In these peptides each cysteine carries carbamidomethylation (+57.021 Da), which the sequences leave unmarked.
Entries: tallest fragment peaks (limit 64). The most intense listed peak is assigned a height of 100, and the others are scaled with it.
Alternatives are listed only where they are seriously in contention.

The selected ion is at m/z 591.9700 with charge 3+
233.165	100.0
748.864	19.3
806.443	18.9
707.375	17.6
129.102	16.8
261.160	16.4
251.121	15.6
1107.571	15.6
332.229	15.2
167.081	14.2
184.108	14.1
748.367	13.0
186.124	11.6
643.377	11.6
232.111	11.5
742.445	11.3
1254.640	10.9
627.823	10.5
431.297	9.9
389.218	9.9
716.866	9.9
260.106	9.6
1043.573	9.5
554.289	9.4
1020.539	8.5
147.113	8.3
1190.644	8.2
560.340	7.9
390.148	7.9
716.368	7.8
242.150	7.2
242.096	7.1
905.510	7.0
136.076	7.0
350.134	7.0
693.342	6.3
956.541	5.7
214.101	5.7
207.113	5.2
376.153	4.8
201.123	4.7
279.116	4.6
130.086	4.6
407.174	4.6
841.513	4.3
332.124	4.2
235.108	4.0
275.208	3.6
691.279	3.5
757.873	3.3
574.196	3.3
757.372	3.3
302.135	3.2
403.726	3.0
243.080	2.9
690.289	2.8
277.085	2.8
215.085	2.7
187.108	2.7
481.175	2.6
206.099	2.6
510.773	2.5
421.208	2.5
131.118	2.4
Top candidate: FIQMFSDVVM(ox)EVGKK
Estimated confidence: confident
Modifications: oxidation on M10; Elemental formula: C80H128N18O23S2; Theoretical neutral mass: 1772.8841 Da; Precursor error: +2.3 ppm; Explained intensity: 83%; Backbone bonds with an ion: 13 of 14; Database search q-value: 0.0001; Stretches of unproven order: F1-I2
Fragment ions: 233.165: a2+, 748.864: y13-NH3++, 806.443: y7+, 707.375: y6+, 129.102: y1-H2O+, 261.160: b2+, 251.121: internal-MF-CO, 1107.571: y10+, 332.229: y3+, 748.367: y13-H2O++, 186.124: internal-GK, 643.377: y6-CH4SO+, 232.111: internal-QM-CO, 742.445: y7-CH4SO+, 1254.640: y11+, 627.823: y11++, 431.297: y4+, 389.218: b3+, 260.106: internal-QM, 1043.573: y10-CH4SO+, 554.289: y10++, 1020.539: y9+, 147.113: y1+, 1190.644: y11-CH4SO+, 560.340: y5+, 242.150: internal-IQ, 905.510: y8+, 350.134: internal-FSD, 693.342: y12++, 956.541: y9-CH4SO+, 207.113: internal-FS-CO, 376.153: internal-VM(ox)E, 279.116: internal-MF, 130.086: y1-NH3+, 407.174: internal-QMF, 841.513: y8-CH4SO+, 332.124: internal-FSD-H2O, 235.108: internal-FS, 275.208: y2+, 757.873: y13++ iso1, 757.372: y13++, 302.135: internal-SDV, 403.726: y7++, 277.085: internal-M(ox)E, 481.175: internal-MFSD, 510.773: y9++

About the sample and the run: In terms of species, the sample is from Roseburia intestinalis L1-82. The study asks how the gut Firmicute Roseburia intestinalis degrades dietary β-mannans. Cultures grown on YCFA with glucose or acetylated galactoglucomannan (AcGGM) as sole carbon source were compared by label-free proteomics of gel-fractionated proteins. The peptides come from proteins digested with trypsin. Acquisition: HCD on Q Exactive.